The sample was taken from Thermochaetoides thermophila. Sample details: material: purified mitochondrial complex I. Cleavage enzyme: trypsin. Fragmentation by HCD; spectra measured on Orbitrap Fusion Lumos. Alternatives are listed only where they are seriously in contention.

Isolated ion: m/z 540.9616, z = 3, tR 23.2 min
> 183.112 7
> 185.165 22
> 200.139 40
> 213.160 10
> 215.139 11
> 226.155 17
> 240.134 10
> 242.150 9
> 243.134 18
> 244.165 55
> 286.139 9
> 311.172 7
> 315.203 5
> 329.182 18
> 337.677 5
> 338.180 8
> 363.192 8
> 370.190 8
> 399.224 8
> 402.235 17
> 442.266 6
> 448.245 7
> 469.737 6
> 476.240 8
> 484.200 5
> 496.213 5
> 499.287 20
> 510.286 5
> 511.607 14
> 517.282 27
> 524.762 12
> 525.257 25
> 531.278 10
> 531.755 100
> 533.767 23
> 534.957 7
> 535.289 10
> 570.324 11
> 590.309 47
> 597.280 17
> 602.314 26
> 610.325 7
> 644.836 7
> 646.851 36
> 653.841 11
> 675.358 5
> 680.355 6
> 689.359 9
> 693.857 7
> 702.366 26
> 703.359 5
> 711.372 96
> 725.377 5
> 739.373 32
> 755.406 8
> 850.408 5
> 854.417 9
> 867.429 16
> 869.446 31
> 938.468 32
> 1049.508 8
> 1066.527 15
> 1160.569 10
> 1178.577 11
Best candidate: AKELLQAQHAESAPK
Assignment confidence: 99%
Close rivals: -
Elemental formula: C70H117N21O23 | Error: -0.1 ppm | Backbone bonds with an ion: 13 of 14 | Protein's organism: Chaetomium thermophilum
Fragment ions: 183.112: b2-NH3, 200.139: b2, 215.139: internal EL-CO, 226.155: y2-H2O, 242.150: internal LQ, 243.134: internal EL, 244.165: y2, 311.172: b3-H2O, 315.203: y3, 329.182: b3, 370.190: y7 2+, 402.235: y4, 442.266: b4, 469.737: y9 2+, 510.286: b9 2+, 517.282: y14 3+, 524.762: y10-H2O 2+, 525.257: y10-NH3 2+, 531.278: y5, 533.767: y10 2+, 534.957: p-H2O 3+, 535.289: p-NH3 3+, 590.309: y11 2+, 602.314: y6, 610.325: b11 2+, 644.836: b12-H2O 2+, 646.851: y12 2+, 653.841: b12 2+, 680.355: b13-H2O 2+, 689.359: b13 2+, 702.366: y13-H2O 2+, 711.372: y13 2+, 739.373: y7, 850.408: y8-NH3, 867.429: y8, 938.468: y9, 1049.508: y10-NH3, 1066.527: y10